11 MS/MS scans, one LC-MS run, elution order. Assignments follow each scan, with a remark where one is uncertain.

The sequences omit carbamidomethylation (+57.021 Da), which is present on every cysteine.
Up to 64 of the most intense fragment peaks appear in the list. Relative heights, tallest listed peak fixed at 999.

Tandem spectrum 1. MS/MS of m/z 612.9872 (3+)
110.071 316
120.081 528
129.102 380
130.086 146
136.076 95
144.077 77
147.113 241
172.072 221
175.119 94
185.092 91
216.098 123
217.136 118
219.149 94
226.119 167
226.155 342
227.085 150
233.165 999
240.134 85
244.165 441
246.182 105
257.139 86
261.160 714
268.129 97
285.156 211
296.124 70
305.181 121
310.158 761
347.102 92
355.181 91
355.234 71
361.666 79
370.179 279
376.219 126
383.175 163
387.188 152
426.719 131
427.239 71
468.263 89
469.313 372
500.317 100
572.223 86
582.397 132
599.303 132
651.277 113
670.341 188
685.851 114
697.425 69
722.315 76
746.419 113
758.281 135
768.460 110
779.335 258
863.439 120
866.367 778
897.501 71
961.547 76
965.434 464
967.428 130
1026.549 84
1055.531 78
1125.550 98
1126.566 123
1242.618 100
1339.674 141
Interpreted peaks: 147.113: y1, 246.182: y2, 1125.550: y10, 468.263: b2, 599.303: b3, 129.102: y1-H2O, 130.086: y1-NH3, 226.119: b2-NH3^2+, 110.071: Imm-H
Potential peptides:
1) IK[+226.0776]MIASDSHRPEVK	very low
Neutral mass: 1835.940 Da

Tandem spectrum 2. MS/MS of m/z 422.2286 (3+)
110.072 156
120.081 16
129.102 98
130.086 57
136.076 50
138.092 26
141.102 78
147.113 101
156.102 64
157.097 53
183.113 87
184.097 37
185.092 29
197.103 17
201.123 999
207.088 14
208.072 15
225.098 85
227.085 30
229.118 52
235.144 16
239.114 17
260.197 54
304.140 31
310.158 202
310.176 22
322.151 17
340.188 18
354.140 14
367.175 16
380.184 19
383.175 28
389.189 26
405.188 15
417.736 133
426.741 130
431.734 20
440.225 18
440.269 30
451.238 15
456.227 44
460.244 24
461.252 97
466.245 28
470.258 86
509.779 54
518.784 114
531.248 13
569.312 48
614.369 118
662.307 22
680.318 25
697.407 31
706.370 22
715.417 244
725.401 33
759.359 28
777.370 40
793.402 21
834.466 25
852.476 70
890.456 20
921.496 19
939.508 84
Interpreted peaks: 147.113: y1, 260.197: y2, 614.369: y3, 715.417: y4, 852.476: y5, 426.741: y5^2+, 939.508: y6, 470.258: y6^2+, 518.784: y7^2+, 229.118: b2, 129.102: y1-H2O, 130.086: y1-NH3, 697.407: y4-H2O, 834.466: y5-H2O, 417.736: y5-H2O^2+, 921.496: y6-H2O, 461.252: y6-H2O^2+, 509.779: y7-H2O^2+, 201.123: a2, 157.097: int. PS-CO, 185.092: int. PS, 197.103: int. SH-CO, 207.088: int. SH-H2O, 225.098: int. SH, 239.114: int. HT, 304.140: int. PSH-H2O, 322.151: int. PSH, 456.227: int. TK[+226.0776], 569.312: int. TK[+226.0776]I, 680.318: int. SHTK[+226.0776], 706.370: int. HTK[+226.0776]I, 777.370: int. PSHTK[+226.0776], 890.456: int. PSHTK[+226.0776]I, 110.072: Imm-H
Potential peptides:
1) DLPSHTK[+226.0776]IK	fairly high
Error: -0.5 ppm; Matched intensity: 76%; Bonds covered: 7 of 8; Neutral mass: 1263.664 Da; Order not fixed by the main ion series: D1-L2

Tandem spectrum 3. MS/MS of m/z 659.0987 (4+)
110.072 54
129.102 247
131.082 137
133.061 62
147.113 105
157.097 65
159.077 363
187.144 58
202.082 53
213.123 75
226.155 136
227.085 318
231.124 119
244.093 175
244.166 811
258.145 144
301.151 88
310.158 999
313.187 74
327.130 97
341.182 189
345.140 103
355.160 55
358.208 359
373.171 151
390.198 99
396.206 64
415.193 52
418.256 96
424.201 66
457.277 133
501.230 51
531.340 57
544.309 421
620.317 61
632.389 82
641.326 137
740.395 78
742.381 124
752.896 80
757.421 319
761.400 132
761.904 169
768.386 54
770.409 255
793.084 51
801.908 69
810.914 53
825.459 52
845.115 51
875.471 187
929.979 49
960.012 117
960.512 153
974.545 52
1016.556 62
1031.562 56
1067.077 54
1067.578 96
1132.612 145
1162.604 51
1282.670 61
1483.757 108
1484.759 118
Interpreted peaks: 147.113: y1, 244.166: y2, 358.208: y3, 457.277: y4, 544.309: y5, 757.421: y7, 1483.757: y12, 742.381: y12^2+, 810.914: y13^2+, 960.012: y16^2+, 1016.556: y17^2+, 1067.077: y18^2+, 159.077: b2, 258.145: b3, 373.171: b4, 501.230: b5, 761.904: b15^2+, 129.102: y1-H2O, 226.155: y2-H2O, 341.182: y3-NH3, 641.326: y6-NH3, 740.395: y7-NH3, 801.908: y13-H2O^2+, 355.160: b4-H2O, 1132.612: b11-H2O, 752.896: b15-H2O^2+, 929.979: b16-H2O^2+, 131.082: a2, 157.097: int. GV, 202.082: int. NS, 244.093: int. DQ, 301.151: int. VNS, 327.130: int. DQT-H2O, 345.140: int. DQT, 415.193: int. NSVN, 110.072: Imm-H, 960.512: y16^2+ isotope, 1067.578: y18^2+ isotope, 1484.759: y12 isotope
Potential peptides:
1) TGVDQTLGLKHPSTSK[+226.0776]VNSVNPK	fairly high
Error: +0.5 ppm; Matched intensity: 65%; Bonds covered: 15 of 22; Neutral mass: 2632.366 Da; Order not fixed by the main ion series: T1-G2, G8-K10, P12-S15, V17-N18

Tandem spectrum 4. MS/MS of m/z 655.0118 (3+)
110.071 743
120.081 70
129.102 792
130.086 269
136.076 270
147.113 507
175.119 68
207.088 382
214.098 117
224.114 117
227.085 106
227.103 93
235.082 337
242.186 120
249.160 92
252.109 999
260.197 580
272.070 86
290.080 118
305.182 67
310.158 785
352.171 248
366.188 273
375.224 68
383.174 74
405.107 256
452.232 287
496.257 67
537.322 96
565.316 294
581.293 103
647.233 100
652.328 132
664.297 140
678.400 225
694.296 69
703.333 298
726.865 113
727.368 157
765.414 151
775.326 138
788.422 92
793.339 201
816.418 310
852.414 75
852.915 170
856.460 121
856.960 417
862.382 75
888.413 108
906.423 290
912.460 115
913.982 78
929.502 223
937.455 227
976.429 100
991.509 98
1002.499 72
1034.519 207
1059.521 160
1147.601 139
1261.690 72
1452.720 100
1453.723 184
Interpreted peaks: 147.113: y1, 260.197: y2, 375.224: y3, 664.297: y5, 793.339: y6, 906.423: y7, 1034.519: y8, 1147.601: y9, 856.460: y12^2+, 252.109: b2, 703.333: b4, 352.171: b4^2+, 816.418: b5, 929.502: b6, 852.414: b12^2+, 129.102: y1-H2O, 130.086: y1-NH3, 242.186: y2-H2O, 775.326: y6-H2O, 888.413: y7-H2O, 235.082: b2-NH3, 224.114: a2, 788.422: a5, 272.070: int. EC-H2O, 290.080: int. EC, 405.107: int. CED, 452.232: int. PK[+226.0776], 565.316: int. PK[+226.0776]I, 678.400: int. PK[+226.0776]IL, 110.071: Imm-H
Potential peptides:
1) HNPK[+226.0776]ILKLECEDIK	fairly high
Error: +3.5 ppm; Matched intensity: 61%; Bonds covered: 10 of 13; Neutral mass: 1962.014 Da; Order not fixed by the main ion series: H1-N2, P3-K4, C10-E11

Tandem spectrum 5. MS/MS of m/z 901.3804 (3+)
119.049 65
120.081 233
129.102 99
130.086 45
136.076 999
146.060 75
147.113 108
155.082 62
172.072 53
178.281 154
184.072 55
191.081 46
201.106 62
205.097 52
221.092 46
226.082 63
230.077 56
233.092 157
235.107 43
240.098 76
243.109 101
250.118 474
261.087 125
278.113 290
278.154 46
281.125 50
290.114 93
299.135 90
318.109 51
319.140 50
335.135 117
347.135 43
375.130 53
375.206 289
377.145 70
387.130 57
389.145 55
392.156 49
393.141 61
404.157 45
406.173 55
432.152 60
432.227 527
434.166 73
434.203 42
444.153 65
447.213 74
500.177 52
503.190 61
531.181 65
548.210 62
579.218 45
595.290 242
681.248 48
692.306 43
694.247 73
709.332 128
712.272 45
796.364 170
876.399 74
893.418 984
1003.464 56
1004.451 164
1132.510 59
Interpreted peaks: 147.113: y1, 278.154: y2, 375.206: y3, 432.227: y4, 595.290: y5, 709.332: y6, 796.364: y7, 893.418: y8, 447.213: y8^2+, 278.113: b2, 335.135: b3, 129.102: y1-H2O, 130.086: y1-NH3, 692.306: y6-NH3, 876.399: y8-NH3, 1003.464: y9-H2O, 1004.451: y9-NH3, 1132.510: y10-NH3, 261.087: b2-NH3, 318.109: b3-NH3, 404.157: b4-H2O, 548.210: b6-H2O, 250.118: a2, 155.082: int. GP, 172.072: int. GN, 205.097: int. FG, 221.092: int. YG, 230.077: int. ND, 243.109: int. NQ, 281.125: int. PSN-H2O, 299.135: int. PSN, 319.140: int. FGN, 377.145: int. NDF, 392.156: int. NYN, 393.141: int. YND, 406.173: int. YNQ, 434.166: int. NDFG, 120.081: Imm-F, 136.076: Imm-Y
Potential peptides:
1) NYGSGSYNDFGNYNQQPSNYGPMK	fairly high
Error: +2.0 ppm; Matched intensity: 79%; Bonds covered: 10 of 23; Neutral mass: 2701.119 Da; Order not fixed by the main ion series: N1-Y2, S4-Q16

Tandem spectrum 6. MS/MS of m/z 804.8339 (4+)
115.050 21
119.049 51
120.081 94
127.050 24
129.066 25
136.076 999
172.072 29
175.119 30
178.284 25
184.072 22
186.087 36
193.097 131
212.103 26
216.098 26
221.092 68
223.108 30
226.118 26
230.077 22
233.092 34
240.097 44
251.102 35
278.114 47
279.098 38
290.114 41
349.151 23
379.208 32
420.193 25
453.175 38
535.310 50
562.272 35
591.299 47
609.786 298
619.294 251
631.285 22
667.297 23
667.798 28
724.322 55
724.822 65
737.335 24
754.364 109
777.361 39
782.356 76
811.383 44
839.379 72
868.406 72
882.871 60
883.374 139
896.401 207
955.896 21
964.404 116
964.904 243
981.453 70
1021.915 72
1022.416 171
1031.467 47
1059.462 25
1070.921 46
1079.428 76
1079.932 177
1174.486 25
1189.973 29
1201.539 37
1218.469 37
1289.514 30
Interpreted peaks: 175.119: y1, 379.208: y3, 535.310: y4, 609.786: y11^2+, 667.297: y12^2+, 724.322: y13^2+, 882.871: y16^2+, 964.404: y17^2+, 1021.915: y18^2+, 1079.428: y19^2+, 562.272: b6, 619.294: b7, 782.356: b8, 839.379: b9, 420.193: b9^2+, 896.401: b10, 1059.462: b11, 1174.486: b12, 1289.514: b13, 777.361: y7-NH3, 981.453: y9-NH3, 1201.539: y11-NH3, 955.896: y17-NH3^2+, 1070.921: y19-NH3^2+, 591.299: a7, 754.364: a8, 811.383: a9, 868.406: a10, 1031.467: a11, 115.050: int. GG, 129.066: int. GA, 172.072: int. GGG, 193.097: int. YG-CO, 221.092: int. YG, 230.077: int. ND, 251.102: int. YD-CO, 278.114: int. YN, 279.098: int. YD, 349.151: int. GAYG, 120.081: Imm-F, 136.076: Imm-Y, 667.798: y12^2+ isotope, 724.822: y13^2+ isotope, 964.904: y17^2+ isotope, 1022.416: y18^2+ isotope, 1079.932: y19^2+ isotope
Potential peptides:
1) RGAYGGGYGGYDDYN[-17.0265]GYNDGYGFGSDRFGR	medium
2) RGAYGGGYGGYDDYNGYN[-17.0265]DGYGFGSDRFGR	very low
The peaks do not settle the modification site.
Neutral mass: 3215.306 Da

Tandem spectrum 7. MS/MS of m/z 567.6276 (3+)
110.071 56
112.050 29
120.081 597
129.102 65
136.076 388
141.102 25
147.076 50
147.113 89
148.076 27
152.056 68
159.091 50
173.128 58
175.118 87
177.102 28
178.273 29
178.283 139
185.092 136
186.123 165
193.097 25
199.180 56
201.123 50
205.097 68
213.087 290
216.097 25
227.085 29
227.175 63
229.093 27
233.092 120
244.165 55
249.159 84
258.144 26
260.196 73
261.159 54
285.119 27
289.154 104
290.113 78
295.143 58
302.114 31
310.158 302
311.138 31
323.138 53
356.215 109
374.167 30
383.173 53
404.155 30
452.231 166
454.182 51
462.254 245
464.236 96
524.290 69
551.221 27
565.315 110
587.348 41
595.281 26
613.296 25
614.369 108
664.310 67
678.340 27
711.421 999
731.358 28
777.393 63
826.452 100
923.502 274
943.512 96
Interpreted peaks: 147.113: y1, 260.196: y2, 614.369: y3, 711.421: y4, 356.215: y4^2+, 826.452: y5, 923.502: y6, 462.254: y6^2+, 374.167: b4, 129.102: y1-H2O, 285.119: b3-H2O, 613.296: b7-H2O, 147.076: a2, 173.128: int. SL-CO, 177.102: int. GF-CO, 185.092: int. PD-CO, 201.123: int. SL, 205.097: int. GF, 213.087: int. PD, 216.097: int. SQ, 258.144: int. SLG, 452.231: int. PK[+226.0776], 565.315: int. PK[+226.0776]L, 664.310: int. PDPK[+226.0776], 777.393: int. PDPK[+226.0776]L, 120.081: Imm-F
Potential peptides:
1) SSQASLGFPDPK[+226.0776]LK	fairly high
Error: +0.4 ppm; Matched intensity: 58%; Bonds covered: 7 of 13; Neutral mass: 1699.861 Da; Order not fixed by the main ion series: S1-A4, S5-F8

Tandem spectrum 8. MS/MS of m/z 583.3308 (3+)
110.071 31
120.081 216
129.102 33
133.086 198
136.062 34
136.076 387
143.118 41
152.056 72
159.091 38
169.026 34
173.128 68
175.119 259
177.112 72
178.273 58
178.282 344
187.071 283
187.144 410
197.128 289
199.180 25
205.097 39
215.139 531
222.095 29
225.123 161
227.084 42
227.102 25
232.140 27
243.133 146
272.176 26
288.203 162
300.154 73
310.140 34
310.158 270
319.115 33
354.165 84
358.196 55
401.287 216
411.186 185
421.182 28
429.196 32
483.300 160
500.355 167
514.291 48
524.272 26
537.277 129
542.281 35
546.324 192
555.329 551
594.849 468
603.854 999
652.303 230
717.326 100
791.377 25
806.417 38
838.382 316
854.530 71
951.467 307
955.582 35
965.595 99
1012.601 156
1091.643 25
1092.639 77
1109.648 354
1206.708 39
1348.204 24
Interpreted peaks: 175.119: y1, 288.203: y2, 401.287: y3, 500.355: y4, 854.530: y5, 955.582: y6, 1012.601: y7, 1109.648: y8, 555.329: y8^2+, 1206.708: y9, 603.854: y9^2+, 243.133: b2, 429.196: b4, 542.281: b5, 1091.643: y8-H2O, 546.324: y8-H2O^2+, 594.849: y9-H2O^2+, 225.123: b2-H2O, 354.165: b3-H2O, 411.186: b4-H2O, 524.272: b5-H2O, 215.139: a2, 514.291: a5, 187.071: int. EG, 300.154: int. LEG
Potential peptides:
1) ELEGLPPGTK[+226.0776]VIIR	fairly high
Error: +0.2 ppm; Matched intensity: 54%; Bonds covered: 11 of 13; Neutral mass: 1746.971 Da; Order not fixed by the main ion series: E1-L2, E3-G4

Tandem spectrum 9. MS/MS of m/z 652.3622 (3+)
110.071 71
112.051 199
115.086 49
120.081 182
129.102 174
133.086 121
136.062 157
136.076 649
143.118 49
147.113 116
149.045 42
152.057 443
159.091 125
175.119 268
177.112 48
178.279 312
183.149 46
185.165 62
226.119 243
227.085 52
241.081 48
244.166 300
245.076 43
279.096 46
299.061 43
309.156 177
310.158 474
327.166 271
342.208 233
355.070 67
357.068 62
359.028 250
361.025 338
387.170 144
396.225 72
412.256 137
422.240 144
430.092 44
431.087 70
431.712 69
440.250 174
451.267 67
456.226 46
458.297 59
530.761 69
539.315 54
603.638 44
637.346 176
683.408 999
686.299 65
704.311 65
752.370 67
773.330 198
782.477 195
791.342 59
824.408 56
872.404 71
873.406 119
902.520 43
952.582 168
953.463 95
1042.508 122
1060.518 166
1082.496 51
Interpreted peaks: 147.113: y1, 244.166: y2, 458.297: y4, 683.408: y6, 342.208: y6^2+, 782.477: y7, 952.582: y9, 704.311: b4, 791.342: b5, 1060.518: b8, 530.761: b8^2+, 129.102: y1-H2O, 686.299: b4-H2O, 773.330: b5-H2O, 387.170: b5-H2O^2+, 872.404: b6-H2O, 1042.508: b8-H2O, 309.156: int. PQT-H2O, 327.166: int. PQT, 440.250: int. PQTL
Potential peptides:
1) TM[+15.9949]TK[+226.0776]SVLGLVPQTLPK	fairly high
Error: +0.8 ppm; Matched intensity: 40%; Bonds covered: 9 of 15; Neutral mass: 1954.065 Da; Order not fixed by the main ion series: T1-K4, V6-L7, P11-Q12, T13-L14

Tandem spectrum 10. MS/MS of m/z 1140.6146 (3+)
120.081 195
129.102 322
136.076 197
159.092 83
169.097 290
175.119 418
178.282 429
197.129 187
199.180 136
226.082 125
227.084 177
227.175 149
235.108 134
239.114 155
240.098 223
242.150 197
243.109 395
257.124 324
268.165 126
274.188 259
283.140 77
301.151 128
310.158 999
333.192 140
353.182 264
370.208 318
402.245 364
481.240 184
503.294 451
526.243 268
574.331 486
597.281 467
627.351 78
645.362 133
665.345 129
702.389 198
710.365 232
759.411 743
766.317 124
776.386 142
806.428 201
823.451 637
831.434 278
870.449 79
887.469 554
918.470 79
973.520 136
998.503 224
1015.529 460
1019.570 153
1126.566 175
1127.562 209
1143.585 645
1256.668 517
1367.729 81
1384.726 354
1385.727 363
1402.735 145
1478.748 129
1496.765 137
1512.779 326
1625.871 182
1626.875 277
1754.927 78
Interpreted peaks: 175.119: y1, 274.188: y2, 402.245: y3, 503.294: y4, 574.331: y5, 702.389: y6, 759.411: y7, 887.469: y8, 1015.529: y9, 1143.585: y10, 1256.668: y11, 1384.726: y12, 1512.779: y13, 1625.871: y14, 227.175: b2, 823.451: b6, 1019.570: b8, 870.449: y8-NH3, 998.503: y9-NH3, 1126.566: y10-NH3, 806.428: b6-NH3, 199.180: a2, 197.129: int. PV, 235.108: int. SF, 242.150: int. QL, 243.109: int. AGN, 257.124: int. QQ, 283.140: int. TAQ-H2O, 301.151: int. TAQ, 370.208: int. QQL, 526.243: int. GNK[+226.0776], 597.281: int. AGNK[+226.0776], 645.362: int. PVSFLT, 665.345: int. NK[+226.0776]PV, 120.081: Imm-F, 1127.562: y10-NH3 isotope, 1385.727: y12 isotope, 1626.875: y14 isotope
Potential peptides:
1) LIAGNK[+226.0776]PVSFLTAQQLQQLQQQGQATQVR	fairly high
Error: +2.2 ppm; Matched intensity: 68%; Bonds covered: 17 of 28; Neutral mass: 3418.822 Da; Order not fixed by the main ion series: A3-K6, P7-V8, S9-Q15

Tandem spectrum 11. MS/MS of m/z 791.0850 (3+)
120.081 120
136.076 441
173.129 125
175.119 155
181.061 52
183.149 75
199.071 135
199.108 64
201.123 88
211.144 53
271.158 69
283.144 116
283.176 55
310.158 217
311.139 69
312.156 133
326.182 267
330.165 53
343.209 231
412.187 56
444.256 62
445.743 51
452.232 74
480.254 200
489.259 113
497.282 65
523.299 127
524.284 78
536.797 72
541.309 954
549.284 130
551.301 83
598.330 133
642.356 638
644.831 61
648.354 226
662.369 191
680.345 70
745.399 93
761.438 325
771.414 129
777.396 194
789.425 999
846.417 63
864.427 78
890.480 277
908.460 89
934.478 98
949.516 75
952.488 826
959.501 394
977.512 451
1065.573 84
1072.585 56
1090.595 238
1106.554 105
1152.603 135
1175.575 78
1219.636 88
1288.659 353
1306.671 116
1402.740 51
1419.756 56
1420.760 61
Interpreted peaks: no assignments
Potential peptides: no peptide assigned
Neutral mass: 2370.233 Da

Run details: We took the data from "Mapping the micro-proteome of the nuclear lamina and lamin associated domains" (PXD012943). The biological material was derived from Mus musculus. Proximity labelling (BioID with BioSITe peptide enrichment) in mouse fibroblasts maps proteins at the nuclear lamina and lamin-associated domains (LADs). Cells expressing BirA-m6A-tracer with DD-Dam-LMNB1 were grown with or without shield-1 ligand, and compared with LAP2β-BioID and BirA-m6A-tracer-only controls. Nuclei isolated, lysed in urea, trypsin digested, biotinylated peptides enriched with anti-biotin antibody (BioSITe), C18 desalted; nanoLC-MS/MS on Orbitrap Fusion Lumos, 95 min gradient, HCD. Protease for the digest: trypsin. Fragmented using HCD.